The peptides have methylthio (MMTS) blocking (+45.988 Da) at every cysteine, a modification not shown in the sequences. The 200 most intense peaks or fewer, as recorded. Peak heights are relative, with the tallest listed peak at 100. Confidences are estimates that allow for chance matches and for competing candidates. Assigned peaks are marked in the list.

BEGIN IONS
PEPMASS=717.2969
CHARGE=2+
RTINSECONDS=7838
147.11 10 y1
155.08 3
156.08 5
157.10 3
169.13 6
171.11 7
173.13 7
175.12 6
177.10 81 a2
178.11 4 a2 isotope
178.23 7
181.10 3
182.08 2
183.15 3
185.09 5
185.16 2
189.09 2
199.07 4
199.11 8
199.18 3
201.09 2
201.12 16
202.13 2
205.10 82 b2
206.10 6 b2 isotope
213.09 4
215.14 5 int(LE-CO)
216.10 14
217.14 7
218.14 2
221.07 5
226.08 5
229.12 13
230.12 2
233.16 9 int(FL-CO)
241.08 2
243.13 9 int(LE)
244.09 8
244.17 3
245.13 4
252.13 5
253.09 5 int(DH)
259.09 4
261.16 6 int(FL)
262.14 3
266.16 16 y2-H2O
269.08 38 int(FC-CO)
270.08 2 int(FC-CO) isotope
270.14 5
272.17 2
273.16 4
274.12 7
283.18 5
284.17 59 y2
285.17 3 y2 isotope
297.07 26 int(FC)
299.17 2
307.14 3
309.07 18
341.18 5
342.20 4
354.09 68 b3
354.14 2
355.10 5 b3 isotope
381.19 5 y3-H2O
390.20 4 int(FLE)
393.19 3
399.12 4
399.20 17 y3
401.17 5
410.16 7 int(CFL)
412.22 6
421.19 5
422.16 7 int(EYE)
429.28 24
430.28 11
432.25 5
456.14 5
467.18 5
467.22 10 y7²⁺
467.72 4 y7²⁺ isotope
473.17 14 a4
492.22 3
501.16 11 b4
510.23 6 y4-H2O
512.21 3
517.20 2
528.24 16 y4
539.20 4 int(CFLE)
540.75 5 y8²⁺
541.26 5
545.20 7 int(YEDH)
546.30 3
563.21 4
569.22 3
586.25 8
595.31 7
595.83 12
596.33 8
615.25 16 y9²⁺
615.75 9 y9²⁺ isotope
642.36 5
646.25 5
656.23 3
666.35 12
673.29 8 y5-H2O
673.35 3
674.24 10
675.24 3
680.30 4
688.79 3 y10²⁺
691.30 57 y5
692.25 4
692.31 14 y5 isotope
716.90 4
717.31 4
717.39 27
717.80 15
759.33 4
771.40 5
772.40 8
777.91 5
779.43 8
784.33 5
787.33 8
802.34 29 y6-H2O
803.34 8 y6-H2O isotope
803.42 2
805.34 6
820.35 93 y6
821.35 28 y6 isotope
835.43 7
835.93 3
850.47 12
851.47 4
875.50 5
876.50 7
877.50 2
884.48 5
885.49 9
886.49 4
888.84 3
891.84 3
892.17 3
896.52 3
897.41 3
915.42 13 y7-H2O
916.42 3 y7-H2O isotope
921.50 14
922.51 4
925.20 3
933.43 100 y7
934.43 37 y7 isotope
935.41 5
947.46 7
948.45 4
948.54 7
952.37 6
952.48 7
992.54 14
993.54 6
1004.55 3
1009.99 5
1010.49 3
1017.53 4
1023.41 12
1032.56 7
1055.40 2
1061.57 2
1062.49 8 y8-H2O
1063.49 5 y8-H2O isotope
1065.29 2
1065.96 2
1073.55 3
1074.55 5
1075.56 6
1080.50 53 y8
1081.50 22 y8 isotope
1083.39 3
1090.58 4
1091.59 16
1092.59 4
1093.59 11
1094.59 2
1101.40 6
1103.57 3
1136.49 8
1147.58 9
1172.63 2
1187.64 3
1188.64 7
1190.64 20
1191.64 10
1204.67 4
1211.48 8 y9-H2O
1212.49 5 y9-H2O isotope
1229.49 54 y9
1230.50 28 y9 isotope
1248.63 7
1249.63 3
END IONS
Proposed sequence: GFCFLEYEDHK
Confidence: 99%
Modifications: only the fixed ones; Molecular formula: C65H88N14O19S2; Error: +0.1 ppm; Intensity explained: 58%; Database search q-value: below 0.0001; Measured neutral mass: 1432.579 Da; Order taken from the database: none
Probable second peptide in the scan: DLLSQFDAIPGKK [z=2] - b2 229.12, b3 342.20, y4 429.28, y8 875.50, y10 1090.58

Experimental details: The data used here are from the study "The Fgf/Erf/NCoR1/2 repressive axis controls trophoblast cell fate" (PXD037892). Organism(s): Mus musculus. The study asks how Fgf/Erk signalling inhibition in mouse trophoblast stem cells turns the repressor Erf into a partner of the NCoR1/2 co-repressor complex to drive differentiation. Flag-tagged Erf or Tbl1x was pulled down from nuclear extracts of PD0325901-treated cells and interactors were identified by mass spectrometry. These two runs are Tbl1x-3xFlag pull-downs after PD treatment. Conditions of this sample: strain: TSGFP trophoblast stem cell line; material: trophoblast stem cells; genotype: Tbl1x-3xFlag overexpression; treatment: PD0325901; dose: 3 µM; extract: anti-FLAG co-immunoprecipitation of nuclear extract, on-bead digest; method: Orbitrap Fusion Lumos. The digestion used trypsin. Which fragmentation method? HCD.